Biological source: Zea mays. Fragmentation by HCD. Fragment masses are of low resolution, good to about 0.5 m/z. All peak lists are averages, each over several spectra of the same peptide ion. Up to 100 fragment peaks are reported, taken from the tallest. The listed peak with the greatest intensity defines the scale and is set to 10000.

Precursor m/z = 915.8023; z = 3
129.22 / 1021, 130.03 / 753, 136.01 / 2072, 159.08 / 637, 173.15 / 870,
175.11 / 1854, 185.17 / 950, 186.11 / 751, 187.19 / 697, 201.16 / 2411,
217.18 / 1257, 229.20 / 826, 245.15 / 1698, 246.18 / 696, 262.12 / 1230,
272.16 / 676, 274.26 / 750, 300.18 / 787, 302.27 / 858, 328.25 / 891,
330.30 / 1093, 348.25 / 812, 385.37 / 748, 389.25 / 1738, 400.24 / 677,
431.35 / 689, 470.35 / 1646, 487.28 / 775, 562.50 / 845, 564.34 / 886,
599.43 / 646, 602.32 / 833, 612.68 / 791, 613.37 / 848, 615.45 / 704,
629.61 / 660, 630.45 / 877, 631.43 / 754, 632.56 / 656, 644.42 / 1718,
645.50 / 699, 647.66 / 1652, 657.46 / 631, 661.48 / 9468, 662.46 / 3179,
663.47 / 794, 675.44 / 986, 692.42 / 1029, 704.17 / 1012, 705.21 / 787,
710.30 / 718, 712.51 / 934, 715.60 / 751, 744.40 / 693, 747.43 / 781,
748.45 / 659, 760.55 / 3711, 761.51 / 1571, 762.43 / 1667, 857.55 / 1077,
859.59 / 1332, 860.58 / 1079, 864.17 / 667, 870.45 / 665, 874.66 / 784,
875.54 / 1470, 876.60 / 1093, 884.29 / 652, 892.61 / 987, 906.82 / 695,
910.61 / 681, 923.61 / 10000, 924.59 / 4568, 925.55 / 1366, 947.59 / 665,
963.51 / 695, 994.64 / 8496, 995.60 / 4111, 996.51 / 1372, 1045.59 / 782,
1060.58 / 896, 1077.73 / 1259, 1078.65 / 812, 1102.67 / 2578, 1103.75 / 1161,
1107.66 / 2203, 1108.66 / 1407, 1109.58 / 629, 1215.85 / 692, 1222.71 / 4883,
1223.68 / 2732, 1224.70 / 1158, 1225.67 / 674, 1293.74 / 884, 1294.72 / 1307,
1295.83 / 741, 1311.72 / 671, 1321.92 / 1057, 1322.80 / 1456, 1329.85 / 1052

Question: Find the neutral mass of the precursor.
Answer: From (m/z − 1.00728) × 3 we get 2744.385 Da.

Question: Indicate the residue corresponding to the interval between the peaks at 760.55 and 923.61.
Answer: For a gap of 163.06, the match is tyrosine (Y), with residue mass 163.06.

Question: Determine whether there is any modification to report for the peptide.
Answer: No, none.

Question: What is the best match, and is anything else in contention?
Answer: FNEGPFSLGQFSLVDIAYVPFIER, high

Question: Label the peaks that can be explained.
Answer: 923.61 y7+, 661.48 y5+, 994.64 y8+, 1222.71 y10+, 924.59 y7+ isotope, 995.60 y8+ isotope, 760.55 y6+, 662.46 y5+ isotope, 1223.68 y10+ isotope, 1107.66 y9+, 175.11 y1+, 644.42 y5-NH3+, 245.15 b2-NH3+, 762.43 b14++ or b7-NH3+, 875.54 b8-NH3+, 1108.66 y9+ isotope, 1077.73 b10+, 262.12 b2+, 1321.92 y11+, 692.42 b6+, 704.17 b13-H2O++, 892.61 b8+, 675.44 b6-NH3+, 1060.58 b10-NH3+, 564.34 y4+, 1078.65 b10+ isotope, 645.50 y5-NH3+ isotope, 431.35 b4-NH3+, 1311.72 b12+

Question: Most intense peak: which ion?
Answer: The peak at m/z 923.61 is assigned to y7+, which represents the last 7 residues (YVPFIER), charge 1+.

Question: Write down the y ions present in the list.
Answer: y1, y4, y5, y6, y7, y8, y9, y10 and y11.